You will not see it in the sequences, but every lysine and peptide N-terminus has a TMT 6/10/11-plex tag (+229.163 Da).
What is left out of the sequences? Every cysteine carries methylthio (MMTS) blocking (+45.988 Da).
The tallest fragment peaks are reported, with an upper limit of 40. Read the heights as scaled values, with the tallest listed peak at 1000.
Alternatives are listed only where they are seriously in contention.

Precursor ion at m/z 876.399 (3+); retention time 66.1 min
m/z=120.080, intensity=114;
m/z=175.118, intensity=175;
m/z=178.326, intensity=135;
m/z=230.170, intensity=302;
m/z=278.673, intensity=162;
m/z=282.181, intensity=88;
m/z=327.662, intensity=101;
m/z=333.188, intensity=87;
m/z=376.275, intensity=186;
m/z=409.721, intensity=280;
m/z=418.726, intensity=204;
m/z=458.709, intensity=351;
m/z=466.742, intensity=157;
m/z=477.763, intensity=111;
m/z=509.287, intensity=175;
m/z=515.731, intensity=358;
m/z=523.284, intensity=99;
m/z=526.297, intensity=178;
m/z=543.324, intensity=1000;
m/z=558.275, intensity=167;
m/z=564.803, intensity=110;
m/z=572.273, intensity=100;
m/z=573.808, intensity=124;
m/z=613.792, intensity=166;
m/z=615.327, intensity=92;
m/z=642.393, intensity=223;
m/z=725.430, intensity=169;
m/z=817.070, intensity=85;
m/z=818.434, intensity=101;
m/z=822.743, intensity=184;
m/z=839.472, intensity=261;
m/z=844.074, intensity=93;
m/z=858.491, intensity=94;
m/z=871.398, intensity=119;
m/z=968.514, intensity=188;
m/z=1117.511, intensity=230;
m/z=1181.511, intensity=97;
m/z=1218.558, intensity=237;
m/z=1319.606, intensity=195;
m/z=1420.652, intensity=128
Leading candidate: TRS[Phospho]FDNLTTTCENM[Oxidation]VPLASR 0.65; alternatively T[Phospho]RSFDNLTTTCENM[Oxidation]VPLASR 0.35
Positional isomers that this scan does not fully resolve.
Taxon: Mus musculus
Peak annotations for the first candidate: immonium F (120.08) | y1 (175.12) | intact tag (230.17) | b3-H3PO4^2+ (278.67) | int PLA (282.18) | b3^2+ (327.66) | y3 (333.19) | b5-H3PO4^2+ (409.72) | b5^2+ (458.71) | b6-H3PO4^2+ (466.74) | b6^2+ (515.73) | b7-H3PO4^2+ (523.28) | y5-NH3 (526.30) | y5 (543.32) | b7^2+ (572.27) | b8-H3PO4^2+ (573.81) | b8-H2O^2+ (613.79) | y6 (642.39) | y7-CH4SO (725.43) | b5-H3PO4 (818.43) | y8-CH4SO (839.47) | y9-CH4SO (968.51) | y10-CH4SO (1117.51) | y10 (1181.51) | y11-CH4SO (1218.56) | y12-CH4SO (1319.61) | y13-CH4SO (1420.65)

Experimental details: Organism of origin: Mus musculus. Experimental condition: strain: C57BL/6J; material: quadriceps muscle; extract: TiO2 phosphopeptide enrichment (acetyl-lysine flow-through); sex: female; mixed groups: young, aged, aged + Corylin, pooled reference. Proteins were digested with trypsin. Analysis was carried out on Orbitrap Fusion Lumos.